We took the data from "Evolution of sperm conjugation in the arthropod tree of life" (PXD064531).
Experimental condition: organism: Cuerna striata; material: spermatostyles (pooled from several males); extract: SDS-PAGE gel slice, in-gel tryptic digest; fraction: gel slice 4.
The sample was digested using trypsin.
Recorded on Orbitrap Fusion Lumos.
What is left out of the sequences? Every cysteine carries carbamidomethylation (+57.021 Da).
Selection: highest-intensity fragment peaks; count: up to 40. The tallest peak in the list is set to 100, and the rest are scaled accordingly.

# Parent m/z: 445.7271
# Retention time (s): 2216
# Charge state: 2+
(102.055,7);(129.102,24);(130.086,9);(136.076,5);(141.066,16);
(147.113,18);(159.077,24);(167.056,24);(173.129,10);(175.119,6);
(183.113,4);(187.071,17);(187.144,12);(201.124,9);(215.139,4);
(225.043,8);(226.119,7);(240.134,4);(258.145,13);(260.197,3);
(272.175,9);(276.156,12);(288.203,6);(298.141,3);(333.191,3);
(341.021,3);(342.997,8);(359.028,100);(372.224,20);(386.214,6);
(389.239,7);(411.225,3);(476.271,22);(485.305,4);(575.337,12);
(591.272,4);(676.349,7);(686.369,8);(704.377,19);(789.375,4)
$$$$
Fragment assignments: 129.102 = y1-18 | 159.077 = a2 | 476.271 = y4 | 704.377 = y6 | 147.113 = y1 | 187.071 = b2 | 258.145 = y2-18 | 276.156 = y2 | 575.337 = y5 | 130.086 = y1-17 | 686.369 = y6-18 | 389.239 = y3 | 102.055 = imm. E
Shortlist:
  GEEVSLEK	99%
Molecular formula: C37H63N9O16
Intensity explained: 39%
Stretches of unproven order: G1-E2